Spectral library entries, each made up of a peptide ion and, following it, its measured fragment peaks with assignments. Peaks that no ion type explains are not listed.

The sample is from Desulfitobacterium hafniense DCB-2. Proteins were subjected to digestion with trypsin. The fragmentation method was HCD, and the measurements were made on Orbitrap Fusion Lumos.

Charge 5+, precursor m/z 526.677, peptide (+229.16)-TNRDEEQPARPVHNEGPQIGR
102.056	95	immonium E
110.072	752	immonium H
158.093	117	y1-NH3
175.120	217	y1
215.115	130	y2-NH3
226.120	199	int(QP)
232.142	365	y2
277.160	138	y5-NH3 2+
283.142	102	int(GPQ)
285.673	226	y5 2+
345.227	535	y3
358.701	157	b4 2+
423.222	140	b5 2+
456.259	499	y4-NH3
473.286	446	y4
476.249	173	b10 3+
487.744	248	b6 2+
508.603	109	b11 3+
541.624	832	b12 3+
551.774	322	b7 2+
570.339	671	y5
587.310	818	b13 3+
587.644	999	b13 3+ M+1
593.319	127	y11-H2O 2+
625.325	274	b14 3+
625.658	420	b14 3+ M+1
627.361	807	y6
635.819	94	b9 2+
668.339	127	b15 3+
668.673	215	b15 3+ M+1
687.346	223	b16 3+
687.680	392	b16 3+ M+1
699.367	89	b4-NH3
705.357	190	b10-NH3 2+
738.394	106	y7-H2O
756.404	214	y7
803.416	151	b12-NH3 2+
811.931	89	b12 2+
Estimated confidence: very strong, 99%

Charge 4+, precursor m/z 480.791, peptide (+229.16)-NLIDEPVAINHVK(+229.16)
102.055	181	immonium E
110.072	473	immonium H
230.171	859	whole tag
268.167	337	int(PVA)
306.707	123	y3 2+
344.215	846	b1
363.728	115	y4 2+
376.278	812	y1
429.305	356	a2
455.790	195	y6 2+
457.299	999	b2
475.347	524	y2
505.324	137	y7 2+
526.312	252	y12 3+
553.851	117	y8 2+
554.352	139	y8 2+ M+1
570.384	184	b3
612.405	286	y3
685.411	505	b4
726.449	177	y4
814.454	148	b5
Estimated confidence: very strong, 99%

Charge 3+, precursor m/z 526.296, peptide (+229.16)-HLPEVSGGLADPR
145.062	12	int(SG)
158.093	14	y1-NH3
175.120	142	y1
199.109	48	int(PE-CO)
202.083	24	int(SGG)
227.104	100	int(PE)
230.171	73	whole tag
240.662	23	b2 2+
254.162	28	y2-H2O
255.146	72	y2-NH3
272.173	999	y2
289.188	38	b3 2+
326.173	33	int(PEV)
339.236	44	a1
353.710	132	b4 2+
367.231	300	b1
403.245	19	b5 2+
437.755	18	b6-H2O 2+
452.321	43	a2
458.238	17	y4
466.266	15	b7-H2O 2+
480.316	458	b2
503.783	20	b8 2+
628.344	20	y6
678.417	47	a4
685.366	52	y7
706.412	177	b4
772.398	79	y8
777.486	16	a5
805.481	22	b5
871.467	17	y9
1006.556	32	b8
Estimated confidence: very strong, 99%

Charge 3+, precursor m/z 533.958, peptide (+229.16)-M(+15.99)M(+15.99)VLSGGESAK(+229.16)
102.056	104	immonium E
230.172	999	whole tag
376.278	924	y1
377.208	360	b1
430.289	196	y2-NH3
447.316	681	y2
460.246	203	b2-CH4SO
524.245	445	b2
559.315	304	b3-CH4SO
595.319	161	a3
623.314	548	b3
663.392	105	y4
672.400	246	b4-CH4SO
736.404	99	b4
759.430	167	y6-H2O
777.435	174	y6
823.430	98	b5
864.468	301	y7
873.476	104	b7-CH4SO
Estimated confidence: very strong, 99%

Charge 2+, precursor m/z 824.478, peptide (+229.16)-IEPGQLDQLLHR
110.072	297	immonium H
158.093	62	y1-NH3
175.120	400	y1
230.171	999	whole tag
251.151	57	int(LH)
283.141	175	int(PGQ)
295.153	175	y2-NH3
312.179	122	y2
315.261	411	a1
343.256	454	b1
357.178	77	int(QLD)
396.226	47	int(PGQL)
408.237	52	y3-NH3
425.263	50	y3
444.304	201	a2
472.299	524	b2
511.253	106	int(PGQLD)
538.347	46	y4
626.374	70	b4
649.381	55	y5-NH3
666.407	493	y5
726.437	56	a5
754.432	131	b5
781.434	70	y6
894.518	49	y7
982.544	170	b7
1079.593	41	y9
1110.604	110	b8
1111.606	148	b8 M+1
1159.631	59	y10-NH3
1176.652	311	y10
1223.688	48	b9
1305.688	54	y11
Estimated confidence: very strong, 99%